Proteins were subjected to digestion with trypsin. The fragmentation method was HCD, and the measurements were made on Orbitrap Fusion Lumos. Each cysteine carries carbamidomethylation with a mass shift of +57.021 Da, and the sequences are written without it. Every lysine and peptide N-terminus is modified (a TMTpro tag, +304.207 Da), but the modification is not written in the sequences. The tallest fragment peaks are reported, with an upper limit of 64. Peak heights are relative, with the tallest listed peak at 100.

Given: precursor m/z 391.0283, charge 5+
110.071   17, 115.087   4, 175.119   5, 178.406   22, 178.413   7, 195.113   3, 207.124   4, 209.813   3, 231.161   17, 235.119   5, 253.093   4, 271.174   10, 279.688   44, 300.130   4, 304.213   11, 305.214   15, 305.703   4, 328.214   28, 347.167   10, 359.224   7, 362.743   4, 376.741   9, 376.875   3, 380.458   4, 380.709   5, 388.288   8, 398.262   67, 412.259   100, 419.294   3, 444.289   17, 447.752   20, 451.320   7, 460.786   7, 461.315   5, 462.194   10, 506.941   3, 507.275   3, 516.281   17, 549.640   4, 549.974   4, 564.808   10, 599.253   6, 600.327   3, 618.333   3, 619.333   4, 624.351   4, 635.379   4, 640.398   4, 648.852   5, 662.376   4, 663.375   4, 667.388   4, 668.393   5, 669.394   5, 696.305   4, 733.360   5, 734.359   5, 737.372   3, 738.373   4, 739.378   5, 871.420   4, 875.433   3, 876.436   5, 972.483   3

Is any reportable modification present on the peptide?
Negative.

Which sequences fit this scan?
1. RPPPAPHDGDRK (99%)

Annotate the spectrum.
y1+ 451.320
y2++ 304.213
y5++ 447.752
y6++ 516.281
y7++ 564.808
y7+++ 376.875
y8++ 600.327
y9++ 648.852
b1+ 461.315
b1++ 231.161
b2++ 279.688
b3++ 328.214
b4++ 376.741
b5++ 412.259
b6++ 460.786
y6-H2O++ 507.275
b2-NH3++ 271.174
internal PP 195.113
internal PH-CO 207.124
internal PH 235.119
internal HD 253.093
immonium H 110.071
whole tag 305.214

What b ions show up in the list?
b1, b2, b3, b4, b5 and b6.

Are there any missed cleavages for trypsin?
1 altogether: after R11.

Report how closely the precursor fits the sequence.
Referenced to the computed m/z of 391.0282, the error is +0.3 ppm.

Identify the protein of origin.
Protein PRRC2A (PRRC2A, P48634), residues 1709 to 1720.